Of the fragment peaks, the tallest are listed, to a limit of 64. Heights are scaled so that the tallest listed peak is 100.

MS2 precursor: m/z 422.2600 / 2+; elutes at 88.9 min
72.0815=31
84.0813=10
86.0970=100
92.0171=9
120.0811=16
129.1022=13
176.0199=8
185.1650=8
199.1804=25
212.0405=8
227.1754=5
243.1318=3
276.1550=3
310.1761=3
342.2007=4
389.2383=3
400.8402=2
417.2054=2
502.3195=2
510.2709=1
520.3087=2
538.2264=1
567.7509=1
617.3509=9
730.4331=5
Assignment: ILDILEK
Probability: 90%
Calculated monoisotopic mass: 842.5113 Da | Explained intensity: 66% | Cleavages seen: 5 of 6 | Stretches of unproven order: E6-K7
Fragment ions:
84.0813,Imm-K-NH3
86.0970,Imm-L/I
129.1022,y1-H2O+
199.1804,a2+
227.1754,b2+
243.1318,int. LE
276.1550,y2+
342.2007,b3+
389.2383,y3+
502.3195,y4+
617.3509,y5+
730.4331,y6+

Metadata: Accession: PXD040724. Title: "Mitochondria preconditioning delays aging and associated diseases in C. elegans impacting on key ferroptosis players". Species sampled: Caenorhabditis elegans. Sample conditions: material: whole worms; extract: tryptic digest of worm lysate. Digestion enzyme: trypsin. The instrument in this experiment was Q Exactive.